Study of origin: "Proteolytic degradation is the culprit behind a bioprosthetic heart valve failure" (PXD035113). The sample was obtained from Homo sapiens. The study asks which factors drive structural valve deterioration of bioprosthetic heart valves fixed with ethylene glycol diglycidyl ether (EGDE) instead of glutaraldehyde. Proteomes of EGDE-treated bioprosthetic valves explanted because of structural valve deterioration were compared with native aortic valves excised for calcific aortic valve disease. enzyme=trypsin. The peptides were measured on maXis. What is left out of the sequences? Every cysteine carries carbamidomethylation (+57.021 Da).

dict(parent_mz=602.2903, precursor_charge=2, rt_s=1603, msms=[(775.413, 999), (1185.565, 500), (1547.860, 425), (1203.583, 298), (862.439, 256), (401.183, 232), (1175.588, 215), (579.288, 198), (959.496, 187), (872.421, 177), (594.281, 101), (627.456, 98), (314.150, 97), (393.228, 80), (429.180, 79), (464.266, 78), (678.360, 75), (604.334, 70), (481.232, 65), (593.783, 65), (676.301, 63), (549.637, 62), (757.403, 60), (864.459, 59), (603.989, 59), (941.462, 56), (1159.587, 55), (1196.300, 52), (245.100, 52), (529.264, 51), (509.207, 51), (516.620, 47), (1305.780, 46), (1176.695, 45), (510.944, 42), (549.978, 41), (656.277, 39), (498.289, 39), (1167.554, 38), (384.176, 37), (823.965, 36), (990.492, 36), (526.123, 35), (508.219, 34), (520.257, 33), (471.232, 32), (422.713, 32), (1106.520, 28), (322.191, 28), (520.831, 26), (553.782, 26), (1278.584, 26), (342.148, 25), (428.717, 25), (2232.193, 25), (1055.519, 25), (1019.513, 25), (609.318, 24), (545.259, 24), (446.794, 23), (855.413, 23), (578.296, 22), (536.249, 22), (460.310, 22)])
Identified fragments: 322.191 y2 +FR; 393.228 y3 +A; 464.266 y4 +A; 579.288 y5 +D; 678.360 y6 +V; 775.413 y7 +P; 862.439 y8 +S; 959.496 y9 +P; 553.782 y10^2 +F; 342.148 b3 +N(-nh3)FP; 429.180 b4 +S; 757.403 y7-H2O; 422.713 y8-H2O^2; 508.219 b5-H2O; 509.207 b5-NH3; 314.150 a3; 401.183 a4; 593.783 precursor-NH3^2; 1203.583 precursor
Top hit: N(-nh3)FPSPVDAAFR - 0.90
Formula: C56H78N14O16
Monoisotopic mass: 1202.5720 Da
Error: -5.0 ppm
Explained intensity: 49%
Bond coverage: 9 of 10
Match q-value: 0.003
From protein: Hemopexin (HPX, P02790)
Position in protein: 92-102
Measured neutral mass: 1202.566 Da
Order not shown by the fragments: F10-R11